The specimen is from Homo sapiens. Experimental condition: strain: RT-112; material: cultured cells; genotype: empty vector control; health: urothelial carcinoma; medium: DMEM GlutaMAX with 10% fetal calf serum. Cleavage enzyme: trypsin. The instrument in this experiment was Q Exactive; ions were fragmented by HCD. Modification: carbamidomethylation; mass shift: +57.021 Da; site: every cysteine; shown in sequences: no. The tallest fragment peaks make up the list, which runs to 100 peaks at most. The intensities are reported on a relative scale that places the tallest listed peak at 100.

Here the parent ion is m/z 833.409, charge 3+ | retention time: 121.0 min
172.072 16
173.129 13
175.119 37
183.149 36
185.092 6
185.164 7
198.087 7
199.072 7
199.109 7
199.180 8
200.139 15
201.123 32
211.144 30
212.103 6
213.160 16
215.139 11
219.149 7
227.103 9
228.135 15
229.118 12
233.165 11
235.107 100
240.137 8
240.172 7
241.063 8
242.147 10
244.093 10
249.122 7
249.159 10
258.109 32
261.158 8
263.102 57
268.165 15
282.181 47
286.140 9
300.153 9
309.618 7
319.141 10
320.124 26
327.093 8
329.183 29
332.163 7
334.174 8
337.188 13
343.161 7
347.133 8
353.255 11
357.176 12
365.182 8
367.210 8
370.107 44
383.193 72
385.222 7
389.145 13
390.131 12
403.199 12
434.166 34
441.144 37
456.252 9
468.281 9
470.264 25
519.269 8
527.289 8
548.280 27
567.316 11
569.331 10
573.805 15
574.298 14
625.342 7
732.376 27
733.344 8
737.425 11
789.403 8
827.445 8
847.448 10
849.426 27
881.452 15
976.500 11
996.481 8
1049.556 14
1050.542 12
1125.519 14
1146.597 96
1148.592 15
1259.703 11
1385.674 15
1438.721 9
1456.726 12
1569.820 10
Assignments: 385.222 (y3 +HTK), 548.280 (y4 +Y), 881.452 (y7 +GYI), 996.481 (y8 +N(deam)), 1125.519 (y9 +E), 1385.674 (y11 +FI), 1456.726 (y12 +A), 1569.820 (y13 +L), 976.500 (y17(2+)), 263.102 (b2 +DF), 320.124 (b3 +G), 434.166 (b4 +N), 367.210 (y3-H2O), 1438.721 (y12-H2O), 235.107 (a2), 268.165 (internal IPG), 286.140 (internal GID), 300.153 (internal DLA), 319.141 (internal FGN), 334.174 (internal GYI), 383.193 (internal PGID), 567.316 (internal PGIDLA)
Match: DFGNIPGIDLAFIEN(deam)GYIYHTK
ID confidence: 99%
Alternative assignments: n/a
Calculated monoisotopic mass: 2497.2165 Da; Matched intensity: 32%; Source protein: Endoplasmic reticulum metallopeptidase 1 (ERMP1, Q7Z2K6); Location: 335-356; Precursor neutral mass: 2497.205 Da; Order not shown by the fragments: D1-F2, P6-D9, F12-I13, G16-I18, H20-K22